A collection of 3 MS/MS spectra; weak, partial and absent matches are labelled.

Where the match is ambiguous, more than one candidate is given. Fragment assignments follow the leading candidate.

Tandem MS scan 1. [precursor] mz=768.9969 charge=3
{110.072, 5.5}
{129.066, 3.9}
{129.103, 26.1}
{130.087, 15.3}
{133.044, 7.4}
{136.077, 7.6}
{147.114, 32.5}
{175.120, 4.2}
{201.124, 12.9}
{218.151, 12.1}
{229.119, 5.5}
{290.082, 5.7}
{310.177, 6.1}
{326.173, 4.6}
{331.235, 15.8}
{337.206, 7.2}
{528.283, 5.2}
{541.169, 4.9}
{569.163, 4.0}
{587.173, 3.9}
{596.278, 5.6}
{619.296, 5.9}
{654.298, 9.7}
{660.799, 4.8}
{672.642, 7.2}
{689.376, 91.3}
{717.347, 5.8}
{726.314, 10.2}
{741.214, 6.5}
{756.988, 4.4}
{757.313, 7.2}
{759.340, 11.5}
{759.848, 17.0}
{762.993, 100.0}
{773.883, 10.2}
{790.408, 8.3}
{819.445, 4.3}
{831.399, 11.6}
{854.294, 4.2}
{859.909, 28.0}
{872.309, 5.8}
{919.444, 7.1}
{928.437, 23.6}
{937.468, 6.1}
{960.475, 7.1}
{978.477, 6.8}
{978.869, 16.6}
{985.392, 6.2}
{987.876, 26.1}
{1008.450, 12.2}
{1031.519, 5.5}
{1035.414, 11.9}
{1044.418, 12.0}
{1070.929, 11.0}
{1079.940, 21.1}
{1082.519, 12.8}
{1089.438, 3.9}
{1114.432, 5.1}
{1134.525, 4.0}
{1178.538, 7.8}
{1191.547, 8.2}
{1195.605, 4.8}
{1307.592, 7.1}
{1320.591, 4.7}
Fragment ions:
y1 +K 147.114
y2 +A 218.151
y3 +L 331.235
y6^2+ +RAD 337.206
y8 +D[+57.0215]D 960.475
y9 +A 1031.519
y10 +C[+57.0215] 1191.547
y10^2+ 596.278
y11 +E 1320.591
y11^2+ 660.799
y12^2+ +L 717.347
y13^2+ +L 773.883
y14^2+ +D 831.399
y15^2+ +G 859.909
y16^2+ +H 928.437
y16^3+ 619.296
y17^2+ +C[+57.0215] 1008.450
y17^3+ 672.642
b2 +EC[+57.0215] 290.082
b4 +C[+57.0215]H 587.173
b7 +GDL 872.309
b8 +L 985.392
b9 +E 1114.432
b16^2+ 987.876
b17^2+ +L 1044.418
b18^2+ +A 1079.940
y1-H2O 129.103
y1-NH3 130.087
y2-NH3 201.124
b4-H2O 569.163
b6-H2O 741.214
b7-H2O 854.294
b16-H2O^2+ 978.869
b17-H2O^2+ 1035.414
b18-H2O^2+ 1070.929
precursor-H2O^3+ 762.993
int. DL 229.119
imm. H 110.072
imm. C(cam) 133.044
Candidate sequences:
1) EC[+57.0215]C[+57.0215]HGDLLEC[+57.0215]AD[+57.0215]DRADLAK: very weak
2) EC[+57.0215]C[+57.0215]HGDLLEC[+57.0215]ADD[+57.0215]RADLAK: very weak
3) EC[+57.0215]C[+57.0215]HGDLLEC[+57.0215]ADDRAD[+57.0215]LAK: very weak
Positional isomers that this scan does not fully resolve.

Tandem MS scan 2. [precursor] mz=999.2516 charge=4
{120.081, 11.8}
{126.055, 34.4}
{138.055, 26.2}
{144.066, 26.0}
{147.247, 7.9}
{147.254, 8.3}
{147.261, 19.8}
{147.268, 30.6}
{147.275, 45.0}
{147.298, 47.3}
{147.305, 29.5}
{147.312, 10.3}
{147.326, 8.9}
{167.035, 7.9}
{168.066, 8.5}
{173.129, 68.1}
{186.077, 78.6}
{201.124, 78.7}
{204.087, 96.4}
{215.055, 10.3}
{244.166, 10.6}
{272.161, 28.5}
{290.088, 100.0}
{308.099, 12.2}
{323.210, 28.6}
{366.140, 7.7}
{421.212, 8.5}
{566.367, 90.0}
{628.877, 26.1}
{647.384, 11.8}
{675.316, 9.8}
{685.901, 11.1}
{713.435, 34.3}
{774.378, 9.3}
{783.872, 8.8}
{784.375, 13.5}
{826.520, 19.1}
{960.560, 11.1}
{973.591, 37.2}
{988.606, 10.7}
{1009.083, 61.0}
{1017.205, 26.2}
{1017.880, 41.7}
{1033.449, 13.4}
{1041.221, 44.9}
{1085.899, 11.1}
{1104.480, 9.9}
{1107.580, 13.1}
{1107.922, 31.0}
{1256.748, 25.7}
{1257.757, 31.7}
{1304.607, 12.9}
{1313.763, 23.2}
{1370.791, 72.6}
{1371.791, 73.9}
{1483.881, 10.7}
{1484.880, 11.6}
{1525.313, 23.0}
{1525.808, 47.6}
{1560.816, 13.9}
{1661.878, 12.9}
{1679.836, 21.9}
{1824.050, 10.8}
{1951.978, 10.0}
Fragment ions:
y2 +PK 244.166
y5 +PPK 566.367
y6 +F 713.435
y7 +L 826.520
y8 +F 973.591
y11 +PSV 1256.748
y11^2+ 628.877
imm. F 120.081
y11 iso1 1257.757
Candidate sequences:
1) C[+57.0215]VDIEPPTPIC[+57.0215]PEIC[+57.0215]SC[+57.0215]PAAEVLGAPSVFLFPPKPK picked at isotope +1: weak

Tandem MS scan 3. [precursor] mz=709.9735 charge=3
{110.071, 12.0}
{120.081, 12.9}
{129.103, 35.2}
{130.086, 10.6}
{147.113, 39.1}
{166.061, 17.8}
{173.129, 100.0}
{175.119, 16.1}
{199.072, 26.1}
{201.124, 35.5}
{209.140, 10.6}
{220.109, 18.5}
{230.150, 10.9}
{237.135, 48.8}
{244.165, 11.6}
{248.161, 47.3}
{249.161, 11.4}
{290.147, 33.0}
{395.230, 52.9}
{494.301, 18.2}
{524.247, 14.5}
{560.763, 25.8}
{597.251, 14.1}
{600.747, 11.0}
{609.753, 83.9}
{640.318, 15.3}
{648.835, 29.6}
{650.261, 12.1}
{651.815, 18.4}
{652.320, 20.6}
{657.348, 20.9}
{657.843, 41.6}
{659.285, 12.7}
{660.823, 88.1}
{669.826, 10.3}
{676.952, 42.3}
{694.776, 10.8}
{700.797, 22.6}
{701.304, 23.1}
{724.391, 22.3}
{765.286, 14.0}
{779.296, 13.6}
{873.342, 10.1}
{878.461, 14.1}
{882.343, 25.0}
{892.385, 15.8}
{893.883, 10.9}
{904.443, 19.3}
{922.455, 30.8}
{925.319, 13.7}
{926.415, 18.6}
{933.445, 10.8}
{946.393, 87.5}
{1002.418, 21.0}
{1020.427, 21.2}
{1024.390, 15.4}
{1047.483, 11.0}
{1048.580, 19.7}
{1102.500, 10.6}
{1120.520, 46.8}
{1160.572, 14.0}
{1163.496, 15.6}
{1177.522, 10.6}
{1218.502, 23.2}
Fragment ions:
y1 +R 175.119
y2 +D 290.147
y6 765.286
y10 1163.496
y14^2+ 882.343
y15^2+ +K 946.393
y16^3+ +H 676.952
b2 +VH 237.135
y14-H2O^2+ 873.342
a2 209.140
imm. H 110.071
Candidate sequences:
1) VHKEC[+71.0371]C[+57.0215]HGDLLEC[+57.0215]ADDR: very weak

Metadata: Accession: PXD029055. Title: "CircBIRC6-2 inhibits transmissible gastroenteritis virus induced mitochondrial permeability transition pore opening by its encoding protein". In terms of species, the sample is from Sus scrofa domesticus. For digestion, trypsin was used. These are HCD spectra acquired on Orbitrap Fusion Lumos.